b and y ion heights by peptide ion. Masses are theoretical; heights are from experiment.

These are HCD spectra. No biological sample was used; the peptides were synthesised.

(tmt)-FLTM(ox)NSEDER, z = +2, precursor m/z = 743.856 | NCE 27
175.119;14 (y1)
304.162;100 (y2)
377.239;11 (b1)
419.188;5 (y3)
490.323;7 (b2)
591.370;3 (b3)
738.406;1 (b4)
749.306;1 (y6)
997.389;1 (y8)
1068.523;1 (b7)
1110.473;1 (y9)
1183.550;11 (b8)
1312.593;1 (b9)

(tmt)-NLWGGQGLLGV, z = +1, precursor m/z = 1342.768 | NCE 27
344.213;24 (b1)
457.297;60 (b2)
458.297;29 (y5)
643.377;73 (y7)
700.399;40 (y8)
757.419;19 (b5)
885.478;45 (b6)
886.478;100 (y9)
942.500;31 (b7)
1055.583;44 (b8)
1168.668;28 (b9)

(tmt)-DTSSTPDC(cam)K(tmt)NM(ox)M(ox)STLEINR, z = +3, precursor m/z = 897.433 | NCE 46
175.119;78 (y1)
289.162;19 (y2)
345.197;100 (b1)
402.246;56 (y3)
446.245;36 (b2)
531.289;17 (y4)
533.277;51 (b3)
620.309;48 (b4)
644.373;43 (y5)
721.357;60 (b5)
725.866;17 (b9++)
745.420;26 (y6)
782.888;17 (b10++)
799.416;14 (y11++)
832.452;28 (y7)
933.436;42 (b7)

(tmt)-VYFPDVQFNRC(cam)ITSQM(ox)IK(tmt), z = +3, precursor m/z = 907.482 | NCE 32
329.239;76 (b1)
376.276;52 (y1)
489.360;16 (y2)
492.302;56 (b2)
636.395;8 (y3)
639.370;68 (b3)
748.400;12 (y10++)
764.454;4 (y4)
828.414;8 (b11++)
851.450;100 (b5)
884.956;4 (b12++)
935.497;68 (y13++)
950.518;16 (b6)
952.534;12 (y6)
978.996;4 (b14++)
1041.537;32 (y15++)
1043.025;20 (b15++)
1078.577;20 (b7)
1115.072;24 (y16++)
1116.543;8 (b16++)
1173.085;4 (b17++)
1196.603;32 (y17++)
1225.646;12 (y8)
1339.688;4 (b9)

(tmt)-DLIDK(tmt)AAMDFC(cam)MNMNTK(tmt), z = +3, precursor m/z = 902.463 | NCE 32
345.197;28 (b1)
376.276;70 (y1)
458.281;18 (b2)
477.323;20 (y2)
522.329;19 (b5++)
557.847;16 (b6++)
571.365;12 (b3)
591.366;24 (y3)
593.366;30 (b7++)
658.886;14 (b8++)
686.392;49 (b4)
716.400;100 (b9++)
722.407;19 (y4)
789.934;14 (b10++)
836.450;22 (y5)
935.469;8 (b12++)
967.490;15 (y6)
992.491;20 (b13++)
1010.498;26 (y13++)
1115.032;6 (b15++)
1124.554;6 (y15++)
1127.521;12 (y7)
1181.096;7 (y16++)
1185.724;6 (b7)
1389.616;7 (y9)
1431.792;9 (b9)
1520.657;8 (y10)

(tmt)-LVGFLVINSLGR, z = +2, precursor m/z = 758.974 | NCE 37
175.119;24 (y1)
232.140;5 (y2)
343.254;100 (b1)
345.224;5 (y3)
432.257;8 (y4)
442.323;43 (b2)
499.344;21 (b3)
546.299;9 (y5)
646.413;35 (b4)
659.383;13 (y6)
758.452;39 (y7)
858.565;60 (b6)
871.536;20 (y8)
971.649;20 (b7)
1018.604;14 (y9)
1075.626;72 (y10)
1085.692;10 (b8)
1172.724;7 (b9)
1174.694;77 (y11)

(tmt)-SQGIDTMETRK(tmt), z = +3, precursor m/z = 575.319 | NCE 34
317.216;49 (y3++)
376.276;20 (y1)
381.737;3 (y4++)
445.261;3 (b2)
497.781;100 (y6++)
502.282;9 (b3)
555.295;7 (y7++)
615.366;6 (b4)
640.348;7 (y9++)
704.377;7 (y10++)
730.393;47 (b5)
831.441;11 (b6)
962.481;4 (b7)
1091.524;7 (b8)

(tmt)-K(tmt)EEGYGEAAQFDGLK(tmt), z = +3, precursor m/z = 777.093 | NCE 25
294.218;2 (b1++)
358.739;6 (b2++)
376.276;39 (y1)
404.742;2 (y5++)
423.260;16 (b3++)
451.771;4 (b4++)
468.771;5 (y6++)
489.360;8 (y2)
504.290;2 (y7++)
533.303;11 (b5++)
539.808;2 (y8++)
546.381;72 (y3)
561.813;7 (b6++)
587.428;3 (b1)
626.335;47 (b7++)
661.408;53 (y4)
661.853;60 (b8++)
697.372;72 (b9++)
716.471;1 (b2)
761.401;100 (b10++)
808.477;61 (y5)
834.935;29 (b11++)
845.513;3 (b3)
892.449;50 (b12++)
902.535;2 (b4)
920.960;11 (b13++)
936.535;21 (y6)
977.502;8 (b14++)
1007.572;16 (y7)
1065.598;3 (b5)
1078.609;12 (y8)
1122.620;2 (b6)
1251.662;6 (b7)
1264.673;3 (y10)
1322.699;6 (b8)
1393.736;8 (b9)
1484.758;2 (y12)
1521.795;2 (b10)

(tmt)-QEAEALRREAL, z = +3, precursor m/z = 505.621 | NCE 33
132.102;14 (y1)
414.756;100 (y7++)
487.271;64 (b2)
488.283;14 (y4)
514.290;7 (b7++)
514.796;57 (y9++)
558.308;29 (b3)
687.351;57 (b4)
758.388;7 (b5)

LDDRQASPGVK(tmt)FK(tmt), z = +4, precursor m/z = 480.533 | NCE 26
229.118;2 (b2)
314.656;1 (b5++)
350.175;4 (b6++)
376.276;5 (y1)
378.586;37 (y6+++)
393.691;10 (b7++)
407.597;3 (y7+++)
440.805;12 (y3++)
470.728;1 (b9++)
490.339;5 (y4++)
518.850;18 (y5++)
523.344;4 (y2)
564.338;9 (y11+++)
567.376;100 (y6++)
602.681;16 (y12+++)
610.892;5 (y7++)
628.305;1 (b5)
699.342;5 (b6)
786.374;12 (b7)
940.448;1 (b9)

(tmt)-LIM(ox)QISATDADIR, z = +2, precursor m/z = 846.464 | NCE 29
175.119;7 (y1)
288.203;100 (y2)
343.254;13 (b1)
403.230;1 (y3)
456.338;11 (b2)
474.267;19 (y4)
589.294;1 (y5)
603.374;3 (b3)
690.342;1 (y6)
731.432;4 (b4)
761.379;2 (y7)
844.516;7 (b5)
848.411;8 (y8)
931.548;2 (b6)
961.495;3 (y9)
1002.586;3 (b7)
1089.553;3 (y10)
1103.633;2 (b8)
1218.660;13 (b9)
1236.589;4 (y11)
1349.673;4 (y12)
1404.724;33 (b11)
1517.808;1 (b12)

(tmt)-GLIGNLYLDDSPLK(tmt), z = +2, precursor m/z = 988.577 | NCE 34
287.192;15 (b1)
376.276;50 (y1)
400.276;46 (b2)
489.360;3 (y2)
513.360;40 (b3)
570.381;14 (b4)
586.413;51 (y3)
673.445;100 (y4)
684.424;31 (b5)
788.472;32 (y5)
797.508;28 (b6)
903.498;18 (y6)
960.572;26 (b7)
1016.583;16 (y7)
1073.656;11 (b8)
1179.646;18 (y8)
1188.683;23 (b9)
1292.730;5 (y9)
1303.710;42 (b10)
1390.742;12 (b11)
1406.773;3 (y10)
1463.794;14 (y11)
1576.878;5 (y12)
1600.878;4 (b13)
1689.962;1 (y13)

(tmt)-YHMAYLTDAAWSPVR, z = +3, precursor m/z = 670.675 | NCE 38
175.119;20 (y1)
265.650;23 (b2++)
331.170;54 (b3++)
366.689;100 (b4++)
371.240;12 (y3)
393.234;14 (b1)
448.220;31 (b5++)
458.272;21 (y4)
504.762;4 (b6++)
530.292;77 (b2)
612.800;13 (b8++)
644.352;29 (y5)
661.333;19 (b3)
715.389;22 (y6)
732.370;40 (b4)
786.426;31 (y7)
895.433;14 (b5)
901.453;20 (y8)
1002.500;25 (y9)
1008.517;2 (b6)
1115.584;4 (y10)
1278.648;4 (y11)

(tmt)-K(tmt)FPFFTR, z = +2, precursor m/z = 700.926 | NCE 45
175.119;100 (y1)
276.167;14 (y2)
423.235;12 (y3)
489.812;23 (b4++)
563.347;5 (b5++)
570.303;4 (y4)
587.428;62 (b1)
667.356;34 (y5)
734.497;18 (b2)
814.425;14 (y6)
831.549;2 (b3)
978.618;6 (b4)
1125.686;2 (b5)